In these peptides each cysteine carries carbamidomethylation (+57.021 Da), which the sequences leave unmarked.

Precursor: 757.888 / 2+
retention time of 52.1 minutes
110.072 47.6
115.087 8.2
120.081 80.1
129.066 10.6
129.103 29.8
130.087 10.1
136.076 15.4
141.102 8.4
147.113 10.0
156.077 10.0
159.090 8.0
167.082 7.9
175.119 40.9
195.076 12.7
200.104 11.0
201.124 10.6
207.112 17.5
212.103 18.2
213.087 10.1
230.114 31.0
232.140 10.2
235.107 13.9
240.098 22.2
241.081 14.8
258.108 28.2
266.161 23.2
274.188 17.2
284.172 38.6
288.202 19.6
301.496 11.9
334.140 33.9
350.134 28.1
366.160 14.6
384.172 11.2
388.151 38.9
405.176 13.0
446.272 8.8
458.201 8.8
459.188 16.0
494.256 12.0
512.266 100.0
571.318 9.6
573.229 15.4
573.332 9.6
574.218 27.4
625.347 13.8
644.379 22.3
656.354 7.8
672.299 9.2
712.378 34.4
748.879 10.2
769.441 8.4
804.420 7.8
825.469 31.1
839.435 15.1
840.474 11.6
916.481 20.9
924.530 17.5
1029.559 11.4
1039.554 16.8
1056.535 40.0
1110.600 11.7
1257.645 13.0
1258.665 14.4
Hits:
1. QEFADVLSLPMHK [99%]
Modifications: none; Chemical formula: C68H107N17O20S; Calculated mass: 1513.7599 Da; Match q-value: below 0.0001; Neutral mass: 1513.761 Da
Annotated peaks: y1 +K at 147.113 | y2 +H at 284.172 | y4 +PM at 512.266 | y5 +L at 625.347 | y6 +S at 712.378 | y7 +L at 825.469 | y8 +V at 924.530 | y9 +D at 1039.554 | y10 +A at 1110.600 | y11 +F at 1257.645 | b2 +QE at 258.108 | b3 +F at 405.176 | y1-18 at 129.103 | y1-17 at 130.087 | y2-18 at 266.161 | y4-18 at 494.256 | b2-18 at 240.098 | b2-17 at 241.081 | b3-17 at 388.151 | b4-18 at 458.201 | b4-17 at 459.188 | b5-18 at 573.229 | b5-17 at 574.218 | b6-18 at 672.299 | a2 at 230.114 | prec-18^2 at 748.879 | int. LS at 201.124 | int. FAD at 334.140 | int. PMH at 366.160 | immonium H at 110.072 | immonium F at 120.081

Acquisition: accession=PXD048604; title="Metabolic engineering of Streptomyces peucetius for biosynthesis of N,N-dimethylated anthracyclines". Sampled organism(s): Streptomyces peucetius subsp. caesius. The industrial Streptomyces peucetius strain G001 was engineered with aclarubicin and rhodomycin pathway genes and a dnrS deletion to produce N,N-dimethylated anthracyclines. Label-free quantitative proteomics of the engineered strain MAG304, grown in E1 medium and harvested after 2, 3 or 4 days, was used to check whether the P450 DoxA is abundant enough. The proteins had been digested by trypsin. Fragmentation by HCD; spectra measured on Q Exactive HF.